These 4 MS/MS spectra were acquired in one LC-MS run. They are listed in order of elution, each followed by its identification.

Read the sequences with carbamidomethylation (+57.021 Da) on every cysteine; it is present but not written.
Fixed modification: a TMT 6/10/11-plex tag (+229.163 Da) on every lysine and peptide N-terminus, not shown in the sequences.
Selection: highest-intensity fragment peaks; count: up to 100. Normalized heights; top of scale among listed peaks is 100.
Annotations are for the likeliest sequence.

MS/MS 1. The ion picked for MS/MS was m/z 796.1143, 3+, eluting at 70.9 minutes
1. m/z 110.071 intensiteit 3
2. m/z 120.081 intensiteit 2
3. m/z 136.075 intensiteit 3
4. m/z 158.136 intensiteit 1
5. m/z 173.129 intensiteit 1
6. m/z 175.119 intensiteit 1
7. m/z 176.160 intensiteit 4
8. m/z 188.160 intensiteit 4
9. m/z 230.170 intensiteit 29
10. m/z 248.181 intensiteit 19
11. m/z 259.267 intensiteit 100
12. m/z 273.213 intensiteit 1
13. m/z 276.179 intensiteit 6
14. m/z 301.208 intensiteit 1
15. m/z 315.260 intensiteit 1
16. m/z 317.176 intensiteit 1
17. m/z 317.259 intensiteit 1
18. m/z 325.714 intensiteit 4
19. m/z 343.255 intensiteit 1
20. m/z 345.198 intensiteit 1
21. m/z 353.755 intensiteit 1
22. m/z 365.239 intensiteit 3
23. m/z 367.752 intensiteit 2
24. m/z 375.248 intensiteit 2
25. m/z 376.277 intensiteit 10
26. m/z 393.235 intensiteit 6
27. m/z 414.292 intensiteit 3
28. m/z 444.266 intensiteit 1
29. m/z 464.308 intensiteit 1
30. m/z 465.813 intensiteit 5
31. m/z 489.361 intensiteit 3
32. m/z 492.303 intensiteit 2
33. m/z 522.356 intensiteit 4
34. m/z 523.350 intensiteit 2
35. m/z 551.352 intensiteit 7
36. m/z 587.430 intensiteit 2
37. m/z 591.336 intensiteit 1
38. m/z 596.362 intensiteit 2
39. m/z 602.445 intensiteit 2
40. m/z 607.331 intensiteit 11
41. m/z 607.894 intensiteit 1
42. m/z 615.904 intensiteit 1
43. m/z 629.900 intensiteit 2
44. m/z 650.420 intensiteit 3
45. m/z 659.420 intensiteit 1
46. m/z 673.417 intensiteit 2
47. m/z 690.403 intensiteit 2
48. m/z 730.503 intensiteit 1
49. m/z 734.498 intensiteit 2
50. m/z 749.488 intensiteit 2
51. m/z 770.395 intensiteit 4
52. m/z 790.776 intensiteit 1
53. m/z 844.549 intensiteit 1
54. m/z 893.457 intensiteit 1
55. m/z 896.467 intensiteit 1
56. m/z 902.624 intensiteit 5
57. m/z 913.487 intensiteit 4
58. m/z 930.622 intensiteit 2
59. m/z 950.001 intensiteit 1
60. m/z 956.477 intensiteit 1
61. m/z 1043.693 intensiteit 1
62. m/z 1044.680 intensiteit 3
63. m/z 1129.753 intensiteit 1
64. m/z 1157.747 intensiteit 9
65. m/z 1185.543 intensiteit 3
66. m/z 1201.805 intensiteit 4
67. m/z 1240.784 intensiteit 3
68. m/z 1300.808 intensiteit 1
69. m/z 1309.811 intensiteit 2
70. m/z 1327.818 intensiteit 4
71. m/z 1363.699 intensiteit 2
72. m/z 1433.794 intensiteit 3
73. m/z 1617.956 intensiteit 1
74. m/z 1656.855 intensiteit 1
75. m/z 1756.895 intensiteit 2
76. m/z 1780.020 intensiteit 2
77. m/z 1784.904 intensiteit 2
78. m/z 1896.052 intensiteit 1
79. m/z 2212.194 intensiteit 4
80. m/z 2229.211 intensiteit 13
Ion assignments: 136.075 Y immonium | 230.170 tag ion | 365.239 a1 | 376.277 y1 | 393.235 b1 | 464.308 a2 | 489.361 y2 | 492.303 b2 | 602.445 y3 | 607.331 b3 | 730.503 y4 | 770.395 b4 | 844.549 y5 | 956.477 b5 | 1185.543 b7 | 1201.805 y6 | 1656.855 b9 | 1780.020 y10 | 1784.904 b10
Top hit: YVDYWNDKNQLIK 99%
Mods: only the fixed ones; Monoisotopic mass: 2385.3301 Da

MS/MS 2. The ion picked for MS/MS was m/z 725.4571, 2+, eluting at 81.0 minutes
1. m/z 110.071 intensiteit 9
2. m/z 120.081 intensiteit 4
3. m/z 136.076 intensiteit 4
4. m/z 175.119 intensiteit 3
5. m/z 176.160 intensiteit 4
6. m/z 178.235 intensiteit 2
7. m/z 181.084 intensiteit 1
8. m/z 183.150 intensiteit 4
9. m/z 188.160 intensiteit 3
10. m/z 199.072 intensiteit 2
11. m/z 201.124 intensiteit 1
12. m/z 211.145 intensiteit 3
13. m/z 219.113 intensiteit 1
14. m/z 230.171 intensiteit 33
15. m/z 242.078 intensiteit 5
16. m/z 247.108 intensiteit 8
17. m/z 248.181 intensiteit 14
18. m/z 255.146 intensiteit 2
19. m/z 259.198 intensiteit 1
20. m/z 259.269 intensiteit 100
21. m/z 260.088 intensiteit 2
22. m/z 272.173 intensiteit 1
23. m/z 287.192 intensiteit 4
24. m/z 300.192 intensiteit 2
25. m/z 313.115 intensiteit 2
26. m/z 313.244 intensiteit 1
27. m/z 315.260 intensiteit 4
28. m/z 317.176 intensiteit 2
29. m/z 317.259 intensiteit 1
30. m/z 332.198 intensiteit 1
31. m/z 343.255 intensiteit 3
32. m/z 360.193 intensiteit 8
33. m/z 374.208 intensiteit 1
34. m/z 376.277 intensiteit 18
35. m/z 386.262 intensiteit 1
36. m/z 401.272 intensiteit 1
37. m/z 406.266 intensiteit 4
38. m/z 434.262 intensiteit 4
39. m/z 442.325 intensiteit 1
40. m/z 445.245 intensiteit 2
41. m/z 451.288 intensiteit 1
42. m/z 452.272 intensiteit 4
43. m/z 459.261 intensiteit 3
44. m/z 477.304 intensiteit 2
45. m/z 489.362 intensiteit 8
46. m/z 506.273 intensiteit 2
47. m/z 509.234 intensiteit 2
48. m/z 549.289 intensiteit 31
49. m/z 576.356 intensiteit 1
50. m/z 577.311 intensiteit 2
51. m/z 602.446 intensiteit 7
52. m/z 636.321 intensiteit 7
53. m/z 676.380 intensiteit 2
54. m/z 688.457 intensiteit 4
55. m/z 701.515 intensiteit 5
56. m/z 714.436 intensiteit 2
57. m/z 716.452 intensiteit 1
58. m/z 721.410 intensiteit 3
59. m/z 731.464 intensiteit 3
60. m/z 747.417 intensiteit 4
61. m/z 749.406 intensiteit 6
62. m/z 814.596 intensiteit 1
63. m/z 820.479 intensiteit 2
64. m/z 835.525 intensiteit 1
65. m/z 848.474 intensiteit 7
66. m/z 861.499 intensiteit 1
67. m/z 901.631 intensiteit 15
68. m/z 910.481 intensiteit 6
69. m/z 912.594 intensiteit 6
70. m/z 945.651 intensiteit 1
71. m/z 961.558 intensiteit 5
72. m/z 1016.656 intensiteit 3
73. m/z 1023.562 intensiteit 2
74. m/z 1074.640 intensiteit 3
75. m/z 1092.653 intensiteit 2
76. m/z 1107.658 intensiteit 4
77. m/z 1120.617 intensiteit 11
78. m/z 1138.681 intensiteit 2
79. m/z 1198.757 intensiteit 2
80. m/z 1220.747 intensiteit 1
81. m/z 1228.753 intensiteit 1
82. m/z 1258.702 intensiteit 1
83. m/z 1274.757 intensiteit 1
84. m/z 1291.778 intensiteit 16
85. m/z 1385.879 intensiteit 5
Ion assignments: 120.081 F immonium | 230.171 tag ion | 259.198 a1 | 287.192 b1 | 300.192 SIV internal | 376.277 y1 | 406.266 a2 | 434.262 b2 | 489.362 y2 | 549.289 b3 | 602.446 y3 | 636.321 b4 | 701.515 y4 | 716.452 precursor-H2O²⁺ | 721.410 a5 | 749.406 b5 | 814.596 y5 | 820.479 a6 | 848.474 b6 | 901.631 y6 | 961.558 b7 | 1016.656 y7 | 1074.640 b8
Top hit: GFDSIVLLK 99%
Mods: only the fixed ones; Monoisotopic mass: 1448.9008 Da

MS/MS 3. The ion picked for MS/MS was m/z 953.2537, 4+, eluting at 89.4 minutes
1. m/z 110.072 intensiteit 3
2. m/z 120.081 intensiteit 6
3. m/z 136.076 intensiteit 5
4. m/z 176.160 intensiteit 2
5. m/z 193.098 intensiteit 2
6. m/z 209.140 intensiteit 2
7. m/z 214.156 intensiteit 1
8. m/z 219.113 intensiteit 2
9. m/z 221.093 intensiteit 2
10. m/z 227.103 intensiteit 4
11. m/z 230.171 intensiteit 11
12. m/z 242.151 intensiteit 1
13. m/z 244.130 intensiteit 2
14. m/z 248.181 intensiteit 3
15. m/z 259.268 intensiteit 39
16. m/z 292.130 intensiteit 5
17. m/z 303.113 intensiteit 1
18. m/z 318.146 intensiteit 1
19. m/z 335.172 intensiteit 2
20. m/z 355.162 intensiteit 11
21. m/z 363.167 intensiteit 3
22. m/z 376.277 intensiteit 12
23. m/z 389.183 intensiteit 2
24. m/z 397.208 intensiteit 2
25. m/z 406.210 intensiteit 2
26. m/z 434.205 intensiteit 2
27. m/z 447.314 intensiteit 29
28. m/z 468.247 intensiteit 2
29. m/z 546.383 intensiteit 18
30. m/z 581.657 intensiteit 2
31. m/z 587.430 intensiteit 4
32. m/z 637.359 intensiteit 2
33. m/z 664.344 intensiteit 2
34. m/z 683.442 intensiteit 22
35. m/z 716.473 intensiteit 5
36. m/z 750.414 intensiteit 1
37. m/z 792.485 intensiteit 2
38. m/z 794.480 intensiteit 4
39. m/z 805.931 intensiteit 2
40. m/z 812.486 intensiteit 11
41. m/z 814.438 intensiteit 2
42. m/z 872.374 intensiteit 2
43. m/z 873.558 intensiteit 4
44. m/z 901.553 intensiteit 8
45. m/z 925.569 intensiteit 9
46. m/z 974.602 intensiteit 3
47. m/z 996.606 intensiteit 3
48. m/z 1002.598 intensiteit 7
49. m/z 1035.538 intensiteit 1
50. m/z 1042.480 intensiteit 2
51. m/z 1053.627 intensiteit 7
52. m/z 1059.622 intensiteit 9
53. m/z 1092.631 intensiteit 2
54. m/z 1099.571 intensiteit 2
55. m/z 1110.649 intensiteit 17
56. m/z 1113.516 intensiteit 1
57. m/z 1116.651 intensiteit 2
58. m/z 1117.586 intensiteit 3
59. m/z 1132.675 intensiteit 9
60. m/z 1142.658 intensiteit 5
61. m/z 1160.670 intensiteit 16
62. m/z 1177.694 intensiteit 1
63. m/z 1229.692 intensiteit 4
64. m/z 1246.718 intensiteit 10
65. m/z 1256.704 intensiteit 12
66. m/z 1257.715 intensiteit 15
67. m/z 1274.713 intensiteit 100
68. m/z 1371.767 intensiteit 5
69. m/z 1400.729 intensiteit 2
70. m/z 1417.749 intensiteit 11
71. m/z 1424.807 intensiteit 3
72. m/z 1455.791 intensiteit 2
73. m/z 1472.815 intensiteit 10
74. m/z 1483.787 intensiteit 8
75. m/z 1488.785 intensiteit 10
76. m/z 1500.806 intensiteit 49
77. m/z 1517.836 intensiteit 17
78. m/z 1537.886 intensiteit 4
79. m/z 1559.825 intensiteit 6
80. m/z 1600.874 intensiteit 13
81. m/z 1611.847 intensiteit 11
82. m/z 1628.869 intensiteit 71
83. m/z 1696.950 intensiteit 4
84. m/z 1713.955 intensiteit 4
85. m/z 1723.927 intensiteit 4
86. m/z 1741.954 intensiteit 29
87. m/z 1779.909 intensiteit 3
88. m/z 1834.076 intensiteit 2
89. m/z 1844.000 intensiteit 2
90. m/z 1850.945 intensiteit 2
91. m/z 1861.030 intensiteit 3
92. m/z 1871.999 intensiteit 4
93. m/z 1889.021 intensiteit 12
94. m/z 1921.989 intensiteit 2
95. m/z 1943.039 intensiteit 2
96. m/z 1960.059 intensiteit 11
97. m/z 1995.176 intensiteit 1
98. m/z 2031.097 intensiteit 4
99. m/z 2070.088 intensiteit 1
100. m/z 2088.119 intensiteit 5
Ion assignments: 110.072 H immonium | 120.081 F immonium | 136.076 Y immonium | 193.098 GY-CO internal | 214.156 QL-CO internal | 219.113 FA internal | 221.093 GY internal | 227.103 PE internal | 230.171 tag ion | 242.151 QL internal | 292.130 AGY internal | 303.113 AAC internal | 355.162 PEQ internal | 363.167 AAGY internal | 376.277 y1 | 447.314 y2 | 468.247 PEQL internal | 546.383 y3 | 587.430 b1 | 683.442 y4 | 716.473 b2 | 794.480 y5-H2O | 805.931 b11-H2O²⁺ | 812.486 y5 | 873.558 a4 | 901.553 b4 | 925.569 y6 | 974.602 a5 | 996.606 y7 | 1002.598 b5 | 1053.627 y8 | 1059.622 b6 | 1092.631 y9-H2O | 1110.649 y9 | 1117.586 b17-NH3²⁺ | 1132.675 a7 | 1142.658 b7-H2O | 1160.670 b7 | 1246.718 a8 | 1256.704 b8-H2O | 1257.715 y10 | 1274.713 b8 | 1371.767 b9 | 1400.729 y11-NH3 | 1417.749 y11 | 1472.815 a10 | 1483.787 b10-NH3 | 1488.785 y12 | 1500.806 b10 | 1559.825 y13 | 1600.874 a11 | 1611.847 b11-NH3 | 1628.869 b11 | 1713.955 a12 | 1723.927 b12-H2O | 1741.954 b12 | 1779.909 y15 | 1850.945 y16 | 1861.030 a13 | 1871.999 b13-NH3 | 1889.021 b13 | 1921.989 y17 | 1943.039 b14-NH3 | 1960.059 b14 | 2031.097 b15 | 2088.119 b16
Top hit: KEGQTGTNPEQLFAAGYAACFGGALEHVAK 99%
Mods: only the fixed ones; Monoisotopic mass: 3808.9815 Da

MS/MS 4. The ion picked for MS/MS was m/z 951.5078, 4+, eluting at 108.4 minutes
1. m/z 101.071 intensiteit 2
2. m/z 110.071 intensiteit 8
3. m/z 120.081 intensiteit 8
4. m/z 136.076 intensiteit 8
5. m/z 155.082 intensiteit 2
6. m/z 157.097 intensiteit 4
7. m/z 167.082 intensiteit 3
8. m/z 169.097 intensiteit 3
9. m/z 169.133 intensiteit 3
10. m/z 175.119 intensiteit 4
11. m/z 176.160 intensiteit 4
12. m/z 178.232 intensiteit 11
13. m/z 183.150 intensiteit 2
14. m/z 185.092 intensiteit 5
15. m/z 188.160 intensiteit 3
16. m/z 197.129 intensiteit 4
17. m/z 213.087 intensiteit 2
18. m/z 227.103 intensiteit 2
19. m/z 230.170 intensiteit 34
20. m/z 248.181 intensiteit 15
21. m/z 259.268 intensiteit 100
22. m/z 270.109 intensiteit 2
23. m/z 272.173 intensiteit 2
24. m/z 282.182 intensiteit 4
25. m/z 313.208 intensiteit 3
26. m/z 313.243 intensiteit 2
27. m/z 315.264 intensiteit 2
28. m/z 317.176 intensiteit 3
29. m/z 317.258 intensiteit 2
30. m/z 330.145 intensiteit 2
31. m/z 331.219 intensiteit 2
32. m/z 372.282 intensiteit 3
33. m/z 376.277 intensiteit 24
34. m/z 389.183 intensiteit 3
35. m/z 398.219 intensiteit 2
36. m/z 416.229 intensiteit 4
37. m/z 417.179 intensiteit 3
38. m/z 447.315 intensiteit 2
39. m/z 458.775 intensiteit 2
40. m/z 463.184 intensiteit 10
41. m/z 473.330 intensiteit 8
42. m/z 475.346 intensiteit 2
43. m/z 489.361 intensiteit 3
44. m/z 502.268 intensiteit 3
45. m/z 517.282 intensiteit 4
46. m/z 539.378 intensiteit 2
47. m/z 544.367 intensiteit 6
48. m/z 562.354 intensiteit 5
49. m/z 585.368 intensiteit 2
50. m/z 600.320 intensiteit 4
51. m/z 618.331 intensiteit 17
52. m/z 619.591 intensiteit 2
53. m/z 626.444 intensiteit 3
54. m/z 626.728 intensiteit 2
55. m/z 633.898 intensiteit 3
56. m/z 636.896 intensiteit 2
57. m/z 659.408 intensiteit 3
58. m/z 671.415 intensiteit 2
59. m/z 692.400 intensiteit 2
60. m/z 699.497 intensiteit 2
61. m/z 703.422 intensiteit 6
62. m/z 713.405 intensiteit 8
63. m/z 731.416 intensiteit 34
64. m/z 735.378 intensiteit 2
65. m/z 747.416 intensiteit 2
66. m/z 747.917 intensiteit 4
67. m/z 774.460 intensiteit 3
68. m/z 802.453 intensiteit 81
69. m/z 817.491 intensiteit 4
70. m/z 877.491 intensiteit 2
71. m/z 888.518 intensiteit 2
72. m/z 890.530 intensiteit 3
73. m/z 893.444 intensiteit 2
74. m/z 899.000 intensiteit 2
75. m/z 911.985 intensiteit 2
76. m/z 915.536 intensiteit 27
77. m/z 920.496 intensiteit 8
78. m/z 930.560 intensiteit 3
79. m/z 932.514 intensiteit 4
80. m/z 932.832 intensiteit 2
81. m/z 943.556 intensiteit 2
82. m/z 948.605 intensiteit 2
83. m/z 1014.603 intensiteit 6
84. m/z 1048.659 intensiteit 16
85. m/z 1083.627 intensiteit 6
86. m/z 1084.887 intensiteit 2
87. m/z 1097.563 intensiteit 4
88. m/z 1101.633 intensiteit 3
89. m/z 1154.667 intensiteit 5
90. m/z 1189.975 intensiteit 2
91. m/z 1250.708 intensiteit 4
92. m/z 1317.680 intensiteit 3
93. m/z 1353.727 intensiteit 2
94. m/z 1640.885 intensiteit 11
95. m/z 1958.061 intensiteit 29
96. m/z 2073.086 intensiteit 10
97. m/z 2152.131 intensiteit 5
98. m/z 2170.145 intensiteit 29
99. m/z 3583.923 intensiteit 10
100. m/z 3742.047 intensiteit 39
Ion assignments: 120.081 F immonium | 136.076 Y immonium | 157.097 PS-CO internal | 167.082 PS-H2O internal | 169.097 AP internal | 185.092 PS internal | 213.087 DP internal | 230.170 tag ion | 331.219 b1 | 376.277 y1 | 463.184 PSYD internal | 517.282 b3 | 562.354 y2 | 600.320 b4-H2O | 618.331 b4 | 703.422 a5 | 713.405 b5-H2O | 731.416 b5 | 747.416 y8²⁺ | 774.460 a6 | 802.453 b6 | 877.491 y10²⁺ | 915.536 b7 | 1014.603 b8 | 1048.659 y4 | 1083.627 b9-H2O | 1101.633 b9 | 1154.667 b10-H2O | 1250.708 y6 | 1640.885 y9 | 1958.061 y12 | 2152.131 y14-NH3
Top hit: TGETLALVSAPSYDPNGFIFGWSDKEWK 99%
Mods: only the fixed ones; Monoisotopic mass: 3801.9863 Da

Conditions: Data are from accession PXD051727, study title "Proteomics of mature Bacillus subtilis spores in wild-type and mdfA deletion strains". Sample origin: Bacillus subtilis PY79. Sample conditions: strain: PY79; material: mature spores; extract: high pH reversed-phase peptide fraction; fraction: 6. Proteolysis was carried out with trypsin. The measurements were made on Orbitrap Fusion.